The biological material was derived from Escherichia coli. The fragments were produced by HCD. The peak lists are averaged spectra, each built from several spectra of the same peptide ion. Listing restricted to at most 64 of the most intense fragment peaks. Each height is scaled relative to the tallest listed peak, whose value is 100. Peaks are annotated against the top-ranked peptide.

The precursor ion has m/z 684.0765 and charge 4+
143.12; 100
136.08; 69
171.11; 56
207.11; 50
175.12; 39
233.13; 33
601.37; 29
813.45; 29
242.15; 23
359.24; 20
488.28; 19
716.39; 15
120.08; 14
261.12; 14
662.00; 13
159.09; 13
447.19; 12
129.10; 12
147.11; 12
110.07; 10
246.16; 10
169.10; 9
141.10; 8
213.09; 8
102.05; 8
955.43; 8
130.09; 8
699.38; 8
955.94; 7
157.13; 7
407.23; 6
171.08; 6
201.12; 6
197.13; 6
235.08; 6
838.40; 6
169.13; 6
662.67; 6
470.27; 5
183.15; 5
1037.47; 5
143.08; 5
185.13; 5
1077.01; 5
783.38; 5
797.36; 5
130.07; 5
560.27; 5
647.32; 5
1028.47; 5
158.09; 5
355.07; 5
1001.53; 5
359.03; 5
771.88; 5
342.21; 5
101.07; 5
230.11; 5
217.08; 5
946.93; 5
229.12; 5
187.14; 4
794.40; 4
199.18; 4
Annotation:
102.05 → immonium E
136.08 → immonium Y
141.10 → internal AP-CO
143.12 → a2+
157.13 → internal LA-CO
158.09 → y1-NH3+
159.09 → immonium W
169.10 → internal AP
171.11 → b2+
175.12 → y1+
185.13 → internal LA
201.12 → internal DL-CO
213.09 → internal PD
229.12 → internal DL
233.13 → internal PY-CO
242.15 → b3+
246.16 → y2+
261.12 → internal PY
342.21 → y3-NH3+
359.24 → y3+
407.23 → y7++
447.19 → internal PYAD
470.27 → y4-H2O+
488.28 → y4+
560.27 → internal PYADL
601.37 → y5+
716.39 → y6+
813.45 → y7+
1001.53 → y9+
Possible sequences:
1. GLAYAPYADLVWC(cam)ETSTPDLELAR with a sodium ion in place of a proton (+21.982 Da) (unlocalised) (90%)
Species: Escherichia coli